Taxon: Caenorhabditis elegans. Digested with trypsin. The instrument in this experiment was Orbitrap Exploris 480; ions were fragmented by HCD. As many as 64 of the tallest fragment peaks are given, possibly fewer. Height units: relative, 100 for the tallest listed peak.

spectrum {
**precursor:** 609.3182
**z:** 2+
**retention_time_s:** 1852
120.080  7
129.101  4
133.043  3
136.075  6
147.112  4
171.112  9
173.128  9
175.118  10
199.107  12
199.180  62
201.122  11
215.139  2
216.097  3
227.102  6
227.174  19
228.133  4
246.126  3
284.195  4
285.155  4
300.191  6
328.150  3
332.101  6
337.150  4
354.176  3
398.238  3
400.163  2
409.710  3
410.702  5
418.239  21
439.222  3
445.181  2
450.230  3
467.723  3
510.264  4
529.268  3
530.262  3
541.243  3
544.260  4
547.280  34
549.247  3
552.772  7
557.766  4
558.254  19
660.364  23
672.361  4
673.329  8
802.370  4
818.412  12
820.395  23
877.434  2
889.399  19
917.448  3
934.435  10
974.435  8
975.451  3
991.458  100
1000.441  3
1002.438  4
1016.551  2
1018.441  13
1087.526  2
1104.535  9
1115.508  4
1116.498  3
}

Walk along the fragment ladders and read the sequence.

The precursor ion (m/z 609.3182, charge 2+) has a neutral mass of 1216.622 Da.

y fragments, read from the C-terminus, starting with one water and one proton (19.018):
y1 175.118: +156.100 = R
y? 418.239: +243.121 = a gap consistent with D + K, or R + S
y? 547.280: +129.041 = E
y? 660.364: +113.084 = L/I
y? 820.395: +160.031 = C(+57.02)
y? 934.435: +114.040 = N
y? 991.458: +57.023 = G
y? 1104.535: +113.077 = L/I
From the last y ion to the whole peptide (MH+): 113.09 = L/I

b ladder as read from the N-terminus, with a proton (1.007) as the base:
b2 227.174: +226.167 = a mass that would fit L/I + L/I
b3 284.195: +57.021 = G
b4 398.238: +114.043 = N

These steps get as far as LLGNC[Carbamidomethyl]LE{243.121}R, leaving the gaps open. Mass does not tell L from I, so L stands for either.

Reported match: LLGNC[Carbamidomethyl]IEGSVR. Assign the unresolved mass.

243.121 = GSV (calculated 243.122)
Total: 1216.623 Da calculated, 1216.622 Da from the precursor.

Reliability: very high, 99%
Peak identities: 991.46 is y9, 199.18 is a2, 547.28 is y5, 660.36 is y6, 820.40 is y7, 418.24 is y4, 227.17 is b2, 175.12 is y1, 934.44 is y8, 171.11 is int. LG, 1104.54 is y10, 974.44 is y9-NH3, 552.77 is y10^2, 332.10 is int. GNC[Carbamidomethyl], 410.70 is y7^2, 284.20 is b3, 544.26 is y10-NH3^2, 285.16 is int. LGN, 398.24 is b4, 133.04 is Imm-C(cam), 529.27 is y5-H2O, 467.72 is y8^2, 541.24 is b5-NH3, 445.18 is int. LGNC[Carbamidomethyl]